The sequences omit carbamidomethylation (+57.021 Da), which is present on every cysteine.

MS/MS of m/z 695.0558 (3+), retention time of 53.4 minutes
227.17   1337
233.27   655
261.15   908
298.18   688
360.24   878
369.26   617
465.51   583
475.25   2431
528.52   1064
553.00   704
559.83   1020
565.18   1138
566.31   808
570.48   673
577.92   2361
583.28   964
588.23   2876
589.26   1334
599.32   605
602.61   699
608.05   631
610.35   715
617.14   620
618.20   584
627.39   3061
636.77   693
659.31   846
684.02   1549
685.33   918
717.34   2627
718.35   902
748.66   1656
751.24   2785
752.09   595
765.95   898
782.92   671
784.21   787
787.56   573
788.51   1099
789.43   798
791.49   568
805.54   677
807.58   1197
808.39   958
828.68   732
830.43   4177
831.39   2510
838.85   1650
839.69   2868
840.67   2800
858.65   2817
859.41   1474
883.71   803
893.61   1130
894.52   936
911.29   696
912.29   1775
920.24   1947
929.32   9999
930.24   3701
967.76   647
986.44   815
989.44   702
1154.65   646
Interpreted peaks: y3 +NAR at 360.24, y4 +D at 475.25, y5 +I at 588.23, y6 +E at 717.34, y7 +L at 830.43, y13++ at 751.24, y14++ +I at 807.58, y16++ +AT at 893.61, b2 +IL at 227.17, b3 +A at 298.18, b4 +A at 369.26, b6 +TI at 583.28, b10++ at 528.52, b11 +V at 1154.65, b11++ at 577.92, b12++ +V at 627.39, b13++ +L at 684.02, b14++ +E at 748.66, y17++ or y8 at 929.32, y5 isotope at 589.26, y6 isotope at 718.35, y7 isotope at 831.39
Putative peptide: ILAATIDNSRVVLEIDNAR
Confidence in the match: almost certain
Formula: C89H155N27O30 | Protein: Keratin, type I cytoskeletal 15 (Krt15, Q61414) | Species: Mus musculus | Residues the ladder does not order: D7-R10, N17-R19

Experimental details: Source species: Mus musculus. Proteins were digested with trypsin. For these spectra the fragmentation method was CID. The fragment scans are low resolution (about ±0.5 m/z).